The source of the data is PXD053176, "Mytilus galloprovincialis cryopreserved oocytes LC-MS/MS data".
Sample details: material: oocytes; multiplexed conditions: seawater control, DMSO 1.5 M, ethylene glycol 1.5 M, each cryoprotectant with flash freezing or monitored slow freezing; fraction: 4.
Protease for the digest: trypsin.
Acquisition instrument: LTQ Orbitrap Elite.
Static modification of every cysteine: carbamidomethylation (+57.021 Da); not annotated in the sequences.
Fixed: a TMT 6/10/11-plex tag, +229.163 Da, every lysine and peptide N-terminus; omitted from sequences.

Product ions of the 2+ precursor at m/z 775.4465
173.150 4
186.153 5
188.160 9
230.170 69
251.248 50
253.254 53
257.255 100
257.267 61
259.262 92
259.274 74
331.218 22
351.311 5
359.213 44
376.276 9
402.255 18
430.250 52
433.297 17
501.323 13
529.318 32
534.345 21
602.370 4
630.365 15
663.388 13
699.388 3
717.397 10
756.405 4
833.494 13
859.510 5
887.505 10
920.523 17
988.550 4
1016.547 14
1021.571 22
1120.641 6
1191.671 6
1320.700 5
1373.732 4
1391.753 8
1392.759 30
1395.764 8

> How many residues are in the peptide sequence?
11 residues long.

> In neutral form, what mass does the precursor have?
In daltons, 1548.878, from (m/z − 1.00728) × 2.

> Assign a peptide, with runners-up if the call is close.
EAVTSGLETGK
Estimated confidence: secure

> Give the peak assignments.
230.170 -> whole tag; 331.218 -> a1; 359.213 -> b1; 376.276 -> y1; 402.255 -> a2; 430.250 -> b2; 433.297 -> y2; 501.323 -> a3; 529.318 -> b3; 534.345 -> y3; 602.370 -> a4; 630.365 -> b4; 663.388 -> y4; 699.388 -> b5-H2O; 717.397 -> b5; 756.405 -> b6-H2O; 833.494 -> y6; 859.510 -> a7; 887.505 -> b7; 920.523 -> y7; 988.550 -> a8; 1016.547 -> b8; 1021.571 -> y8; 1120.641 -> y9; 1191.671 -> y10